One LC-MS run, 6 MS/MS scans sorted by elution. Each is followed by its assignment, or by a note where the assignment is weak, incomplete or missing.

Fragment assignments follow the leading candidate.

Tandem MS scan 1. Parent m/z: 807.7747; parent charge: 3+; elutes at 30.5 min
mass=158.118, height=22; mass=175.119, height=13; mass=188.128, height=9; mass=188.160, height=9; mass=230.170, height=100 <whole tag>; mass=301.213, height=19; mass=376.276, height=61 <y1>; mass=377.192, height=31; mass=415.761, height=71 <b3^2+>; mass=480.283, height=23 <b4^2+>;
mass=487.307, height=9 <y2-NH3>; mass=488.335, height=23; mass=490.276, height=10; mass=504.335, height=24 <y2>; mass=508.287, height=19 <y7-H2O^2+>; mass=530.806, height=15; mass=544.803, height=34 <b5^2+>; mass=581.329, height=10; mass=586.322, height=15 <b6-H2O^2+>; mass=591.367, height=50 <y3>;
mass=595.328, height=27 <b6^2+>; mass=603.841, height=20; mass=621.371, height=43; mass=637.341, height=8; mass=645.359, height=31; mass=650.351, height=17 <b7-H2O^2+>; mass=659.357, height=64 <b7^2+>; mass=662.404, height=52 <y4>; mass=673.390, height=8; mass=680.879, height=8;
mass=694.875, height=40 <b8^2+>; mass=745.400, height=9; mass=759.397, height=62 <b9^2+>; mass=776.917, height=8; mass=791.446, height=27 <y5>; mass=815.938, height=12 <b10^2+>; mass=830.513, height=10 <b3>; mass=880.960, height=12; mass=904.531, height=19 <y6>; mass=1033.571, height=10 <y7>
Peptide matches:
1) (tmt)-QK(tmt)DEETQAELEASQK(tmt) - 75%
2) something else - 25%
Precursor neutral mass: 2420.302 Da

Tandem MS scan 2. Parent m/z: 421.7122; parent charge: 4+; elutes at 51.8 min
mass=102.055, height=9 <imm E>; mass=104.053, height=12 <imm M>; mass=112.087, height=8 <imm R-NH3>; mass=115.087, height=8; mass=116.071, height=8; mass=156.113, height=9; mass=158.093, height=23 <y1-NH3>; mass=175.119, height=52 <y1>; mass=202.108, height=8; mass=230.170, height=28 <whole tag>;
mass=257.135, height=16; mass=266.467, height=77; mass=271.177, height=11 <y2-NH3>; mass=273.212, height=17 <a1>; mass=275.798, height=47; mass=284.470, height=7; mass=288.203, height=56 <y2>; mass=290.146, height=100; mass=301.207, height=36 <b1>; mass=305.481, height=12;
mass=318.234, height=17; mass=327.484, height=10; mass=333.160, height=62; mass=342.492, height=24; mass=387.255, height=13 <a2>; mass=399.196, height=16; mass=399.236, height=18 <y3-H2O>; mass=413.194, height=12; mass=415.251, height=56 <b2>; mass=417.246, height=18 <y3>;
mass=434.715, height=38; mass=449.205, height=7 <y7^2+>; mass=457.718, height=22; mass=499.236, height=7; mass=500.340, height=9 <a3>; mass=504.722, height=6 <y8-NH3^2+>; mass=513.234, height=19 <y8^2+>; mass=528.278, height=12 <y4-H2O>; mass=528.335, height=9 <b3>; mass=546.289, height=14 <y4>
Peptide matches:
1) (tmt)-ANLMQAEIEELR + a calcium ion in place of two protons (+37.947 Da) (site open) - 90%
Taxon: Mus musculus; Precursor neutral mass: 1682.820 Da

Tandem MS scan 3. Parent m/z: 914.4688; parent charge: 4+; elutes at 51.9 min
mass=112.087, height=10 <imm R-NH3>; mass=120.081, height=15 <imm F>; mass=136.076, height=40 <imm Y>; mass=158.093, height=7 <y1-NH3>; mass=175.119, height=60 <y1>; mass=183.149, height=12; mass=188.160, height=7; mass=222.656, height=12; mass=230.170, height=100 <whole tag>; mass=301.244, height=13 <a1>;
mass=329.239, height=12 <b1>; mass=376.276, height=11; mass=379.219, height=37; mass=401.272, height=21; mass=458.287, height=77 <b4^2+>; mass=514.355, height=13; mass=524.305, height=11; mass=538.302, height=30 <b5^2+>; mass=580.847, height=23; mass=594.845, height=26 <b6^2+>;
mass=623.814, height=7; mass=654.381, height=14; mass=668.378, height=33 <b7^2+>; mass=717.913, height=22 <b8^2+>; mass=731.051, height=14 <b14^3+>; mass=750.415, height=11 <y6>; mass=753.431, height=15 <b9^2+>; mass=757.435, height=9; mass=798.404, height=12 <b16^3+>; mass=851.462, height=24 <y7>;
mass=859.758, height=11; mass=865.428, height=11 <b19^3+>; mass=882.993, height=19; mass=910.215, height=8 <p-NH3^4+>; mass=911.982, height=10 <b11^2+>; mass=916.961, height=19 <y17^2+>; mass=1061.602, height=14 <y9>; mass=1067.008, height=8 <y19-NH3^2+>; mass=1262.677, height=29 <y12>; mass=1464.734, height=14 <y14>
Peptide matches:
1) (tmt)-VNK(tmt)DC(cam)IFVAW(ox)DRPDSDGGSPITGYLIER - 70%
2) something else - 30%
Precursor neutral mass: 3653.846 Da

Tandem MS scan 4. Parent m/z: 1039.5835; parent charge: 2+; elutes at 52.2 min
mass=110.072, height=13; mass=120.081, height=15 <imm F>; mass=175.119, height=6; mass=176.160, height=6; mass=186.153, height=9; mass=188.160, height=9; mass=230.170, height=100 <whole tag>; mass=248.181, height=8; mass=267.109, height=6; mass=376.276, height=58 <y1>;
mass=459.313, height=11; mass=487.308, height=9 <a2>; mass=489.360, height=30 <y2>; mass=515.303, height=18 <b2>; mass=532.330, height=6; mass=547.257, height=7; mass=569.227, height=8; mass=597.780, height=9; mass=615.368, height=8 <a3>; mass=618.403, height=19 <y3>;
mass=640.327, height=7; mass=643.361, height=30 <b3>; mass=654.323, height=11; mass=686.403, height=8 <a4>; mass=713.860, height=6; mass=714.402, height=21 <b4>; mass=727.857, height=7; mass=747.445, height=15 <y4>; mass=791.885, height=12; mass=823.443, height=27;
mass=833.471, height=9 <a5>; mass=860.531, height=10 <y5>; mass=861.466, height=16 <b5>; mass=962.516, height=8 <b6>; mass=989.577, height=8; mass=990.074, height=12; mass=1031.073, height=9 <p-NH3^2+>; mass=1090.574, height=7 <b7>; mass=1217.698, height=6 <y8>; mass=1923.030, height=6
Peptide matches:
1) (tmt)-GK(succ)QAFTQQIEELK(tmt) - 90%
Molecular formula: C87[13C]8H154N20[15N]2O29; Theoretical neutral mass: 2077.1461 Da; Intensity explained: 67%; Backbone bonds with an ion: 11 of 12; Precursor neutral mass: 2077.152 Da

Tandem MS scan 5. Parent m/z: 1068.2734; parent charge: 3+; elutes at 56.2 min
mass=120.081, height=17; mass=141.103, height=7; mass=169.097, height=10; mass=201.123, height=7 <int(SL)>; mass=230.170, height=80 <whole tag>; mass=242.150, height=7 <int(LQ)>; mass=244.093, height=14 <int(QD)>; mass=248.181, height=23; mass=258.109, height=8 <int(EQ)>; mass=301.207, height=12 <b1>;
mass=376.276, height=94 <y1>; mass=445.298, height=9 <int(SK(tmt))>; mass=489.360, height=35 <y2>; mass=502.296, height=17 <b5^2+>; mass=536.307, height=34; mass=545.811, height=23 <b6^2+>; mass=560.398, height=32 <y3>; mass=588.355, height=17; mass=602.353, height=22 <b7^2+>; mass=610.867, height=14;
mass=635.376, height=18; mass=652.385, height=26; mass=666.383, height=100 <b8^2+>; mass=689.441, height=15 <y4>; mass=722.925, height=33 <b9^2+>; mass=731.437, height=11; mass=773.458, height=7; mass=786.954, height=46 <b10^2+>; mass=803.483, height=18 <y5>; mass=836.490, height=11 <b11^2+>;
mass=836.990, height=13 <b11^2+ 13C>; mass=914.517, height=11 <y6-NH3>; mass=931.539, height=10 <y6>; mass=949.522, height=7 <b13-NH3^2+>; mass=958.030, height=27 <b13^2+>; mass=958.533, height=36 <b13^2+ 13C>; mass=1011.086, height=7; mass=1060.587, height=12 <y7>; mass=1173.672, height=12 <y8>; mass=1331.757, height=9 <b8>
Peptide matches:
1) (tmt)-ASK(tmt)EESLQIQVQDILEQNEALK(tmt) as its M+2 isotope - 99%
Molecular formula: C131[13C]12H241N32[15N]3O46; Theoretical neutral mass: 3199.7909 Da; Intensity explained: 79%; Backbone bonds with an ion: 17 of 21; Taxon: Mus musculus; Precursor neutral mass: 3201.798 Da (M+2 peak)

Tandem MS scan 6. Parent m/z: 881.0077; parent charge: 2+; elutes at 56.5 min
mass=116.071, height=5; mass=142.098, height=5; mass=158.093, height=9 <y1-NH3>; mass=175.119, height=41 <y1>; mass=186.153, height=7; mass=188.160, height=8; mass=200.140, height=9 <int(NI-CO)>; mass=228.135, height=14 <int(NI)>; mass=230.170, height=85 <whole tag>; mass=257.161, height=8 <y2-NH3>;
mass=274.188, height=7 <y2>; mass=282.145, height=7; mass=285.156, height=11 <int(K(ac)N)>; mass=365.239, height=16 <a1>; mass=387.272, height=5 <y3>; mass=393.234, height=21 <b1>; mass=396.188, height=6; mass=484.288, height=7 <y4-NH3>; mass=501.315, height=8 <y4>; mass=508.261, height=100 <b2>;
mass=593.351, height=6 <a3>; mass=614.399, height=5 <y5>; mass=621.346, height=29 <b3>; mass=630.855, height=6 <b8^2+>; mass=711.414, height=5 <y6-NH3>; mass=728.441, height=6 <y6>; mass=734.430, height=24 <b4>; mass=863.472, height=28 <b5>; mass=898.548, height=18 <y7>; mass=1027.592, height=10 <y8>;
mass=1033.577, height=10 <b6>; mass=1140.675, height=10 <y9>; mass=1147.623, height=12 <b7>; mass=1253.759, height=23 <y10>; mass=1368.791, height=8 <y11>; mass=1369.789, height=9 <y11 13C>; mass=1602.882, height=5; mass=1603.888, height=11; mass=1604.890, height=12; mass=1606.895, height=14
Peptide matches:
1) (tmt)-YDLLEK(ac)NINIVR - 90%
Molecular formula: C77[13C]4H134N19[15N]O23; Theoretical neutral mass: 1760.0035 Da; Intensity explained: 87%; Backbone bonds with an ion: 11 of 11; Taxon: Mus musculus; Precursor neutral mass: 1760.001 Da

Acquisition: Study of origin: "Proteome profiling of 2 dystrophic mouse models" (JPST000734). The sample material stems from Mus musculus. Conditions of this sample: strain: C57BL/6 background; material: tibialis anterior muscle; health: mixed: healthy and Duchenne muscular dystrophy models; time: 16 weeks of age; multiplexed genotypes: wild type, mdx, mdx52 (3 mice each); fraction: IEF fraction 36. Digestion: trypsin. The peptide ions were fragmented by HCD; the mass spectrometer was Q Exactive.